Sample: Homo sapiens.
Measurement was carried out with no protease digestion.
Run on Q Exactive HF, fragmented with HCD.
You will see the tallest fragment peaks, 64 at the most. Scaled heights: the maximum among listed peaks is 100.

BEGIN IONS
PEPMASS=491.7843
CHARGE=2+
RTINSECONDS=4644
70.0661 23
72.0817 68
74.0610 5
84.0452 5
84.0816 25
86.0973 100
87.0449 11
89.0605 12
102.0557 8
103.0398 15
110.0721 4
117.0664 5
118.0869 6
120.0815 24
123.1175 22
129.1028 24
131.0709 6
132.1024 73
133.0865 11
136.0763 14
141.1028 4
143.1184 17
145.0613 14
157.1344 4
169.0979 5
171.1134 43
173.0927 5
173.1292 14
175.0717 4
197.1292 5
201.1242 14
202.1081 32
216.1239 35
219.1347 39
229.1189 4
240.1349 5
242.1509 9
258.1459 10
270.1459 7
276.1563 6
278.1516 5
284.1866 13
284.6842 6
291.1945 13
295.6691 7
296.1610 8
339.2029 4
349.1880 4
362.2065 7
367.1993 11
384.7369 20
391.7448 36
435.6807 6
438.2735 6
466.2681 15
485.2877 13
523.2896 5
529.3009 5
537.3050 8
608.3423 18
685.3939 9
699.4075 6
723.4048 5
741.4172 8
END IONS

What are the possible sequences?
VAAPPTAVGSL
Probability correct: 0.99
Also possible: none

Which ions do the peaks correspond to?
{"132.1024": "y1", "219.1347": "y2", "276.1563": "y3", "741.4172": "y8", "171.1134": "b2", "242.1509": "b3", "339.2029": "b4", "537.3050": "b6", "608.3423": "b7", "201.1242": "y2-H2O", "258.1459": "y3-H2O", "529.3009": "y6-H2O", "723.4048": "y8-H2O", "143.1184": "a2", "117.0664": "int GS-CO", "141.1028": "int AP-CO", "145.0613": "int GS", "169.0979": "int AP", "173.0927": "int TA", "240.1349": "int AAP", "270.1459": "int PTA", "278.1516": "int PPT-H2O", "296.1610": "int PPT", "367.1993": "int APPT", "466.2681": "int PPTAV", "523.2896": "int PPTAVG", "70.0661": "imm. P", "72.0817": "imm. V", "74.0610": "imm. T", "86.0973": "imm. L/I"}

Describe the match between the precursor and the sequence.
From the calculated m/z, 491.7820, an error of +4.6 ppm follows.